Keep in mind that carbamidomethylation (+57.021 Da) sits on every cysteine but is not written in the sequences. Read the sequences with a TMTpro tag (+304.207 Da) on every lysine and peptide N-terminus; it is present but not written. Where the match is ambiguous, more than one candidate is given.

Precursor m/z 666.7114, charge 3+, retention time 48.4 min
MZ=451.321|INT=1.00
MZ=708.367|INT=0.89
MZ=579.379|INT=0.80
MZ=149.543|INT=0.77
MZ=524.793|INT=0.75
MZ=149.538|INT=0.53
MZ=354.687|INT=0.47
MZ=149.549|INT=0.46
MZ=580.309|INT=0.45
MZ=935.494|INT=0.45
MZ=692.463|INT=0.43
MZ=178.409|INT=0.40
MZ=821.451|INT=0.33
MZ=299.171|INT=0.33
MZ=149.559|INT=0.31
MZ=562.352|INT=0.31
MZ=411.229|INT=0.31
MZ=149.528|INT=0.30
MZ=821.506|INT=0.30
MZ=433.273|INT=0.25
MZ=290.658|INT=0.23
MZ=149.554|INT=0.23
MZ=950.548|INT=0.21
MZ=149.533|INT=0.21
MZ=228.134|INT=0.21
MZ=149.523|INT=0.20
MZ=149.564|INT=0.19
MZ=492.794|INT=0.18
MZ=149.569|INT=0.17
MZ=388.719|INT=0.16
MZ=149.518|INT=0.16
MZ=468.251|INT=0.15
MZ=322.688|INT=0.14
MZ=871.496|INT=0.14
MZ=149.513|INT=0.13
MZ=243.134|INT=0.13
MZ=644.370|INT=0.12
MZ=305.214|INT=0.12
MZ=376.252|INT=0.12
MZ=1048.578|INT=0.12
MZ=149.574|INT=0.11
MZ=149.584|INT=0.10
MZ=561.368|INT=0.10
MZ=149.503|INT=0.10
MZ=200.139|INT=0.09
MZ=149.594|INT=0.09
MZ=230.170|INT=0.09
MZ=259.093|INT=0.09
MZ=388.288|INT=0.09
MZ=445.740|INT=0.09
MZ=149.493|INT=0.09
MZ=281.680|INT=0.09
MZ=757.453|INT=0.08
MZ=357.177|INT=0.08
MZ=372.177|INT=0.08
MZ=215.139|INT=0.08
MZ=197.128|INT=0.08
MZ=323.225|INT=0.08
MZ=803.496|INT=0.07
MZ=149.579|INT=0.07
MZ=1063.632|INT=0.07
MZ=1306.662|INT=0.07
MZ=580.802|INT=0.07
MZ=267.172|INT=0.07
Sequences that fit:
1. AGM[+15.9949]QLNLEELQK (0.99)
Modified residues: oxidation on M3; Calculated mass: 1997.1113 Da; Mass error: +0.6 ppm; Explained intensity: 44%; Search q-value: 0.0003; Species: Homo sapiens; Stretches of unproven order: none
Ion assignments: y1 +K at 451.321, y2 +Q at 579.379, y3 +L at 692.463, y4 +E at 821.506, y5 +E at 950.548, y6 +L at 1063.632, b1 +A at 376.252, b2 +G at 433.273, b3 +M[+15.9949] at 580.309, b4 +Q at 708.367, b5 +L at 821.451, b6 +N at 935.494, b7 +L at 1048.578, b9 +EE at 1306.662, y2-H2O at 561.368, y2-NH3 at 562.352, y2-NH3^2 at 281.680, y4-H2O at 803.496, b4-CH4SO at 644.370, b5-CH4SO at 757.453, b6-CH4SO at 871.496, int(NLE) at 357.177, int(LEE) at 372.177, whole tag at 305.214

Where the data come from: Species sampled: Homo sapiens. Conditions of this sample: strain: HCT116; material: cell lysate; extract: soluble fraction after 48-58 °C heat gradient; multiplexed treatments: water control, O-acetyl-ADP-ribose, ADP-ribose, nicotinamide, NAD, AMP (1 mM each). Enzyme used for proteolysis: trypsin. The mass spectrometer used was Orbitrap Fusion Lumos, with HCD as the fragmentation method.